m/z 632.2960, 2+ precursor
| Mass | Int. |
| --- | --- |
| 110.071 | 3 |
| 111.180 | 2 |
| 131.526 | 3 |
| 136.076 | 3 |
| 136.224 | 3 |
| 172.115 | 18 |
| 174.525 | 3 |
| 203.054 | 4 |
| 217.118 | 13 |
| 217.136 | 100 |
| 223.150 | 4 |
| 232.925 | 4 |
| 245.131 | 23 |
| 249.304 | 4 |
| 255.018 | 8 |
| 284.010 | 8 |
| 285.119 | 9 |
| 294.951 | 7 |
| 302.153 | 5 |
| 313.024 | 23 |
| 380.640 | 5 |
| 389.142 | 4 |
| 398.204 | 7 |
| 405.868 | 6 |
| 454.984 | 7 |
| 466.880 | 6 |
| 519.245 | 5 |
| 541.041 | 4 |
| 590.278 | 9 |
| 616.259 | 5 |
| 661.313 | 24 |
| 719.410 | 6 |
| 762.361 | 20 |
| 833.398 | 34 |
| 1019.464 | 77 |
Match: MIGQ(deam)ATAADQEK - 99%
Modified residues: deamidation on Q4; Molecular formula: C51H86N14O21S; Calculated mass: 1262.5813 Da; Precursor mass error: -3.0 ppm; Taxon: Homo sapiens; Measured neutral mass: 1262.577 Da; Residues whose order the peaks leave open: M1-I2, D9-K12
Annotated peaks: 217.136: a2 | 245.131: b2 | 302.153: b3 | 519.245: y4 | 590.278: y5 | 661.313: y6 | 762.361: y7 | 833.398: y8 | 1019.464: y10

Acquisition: Source organism: Homo sapiens. The peptides result from digestion with trypsin. The technique used to fragment the peptides was HCD.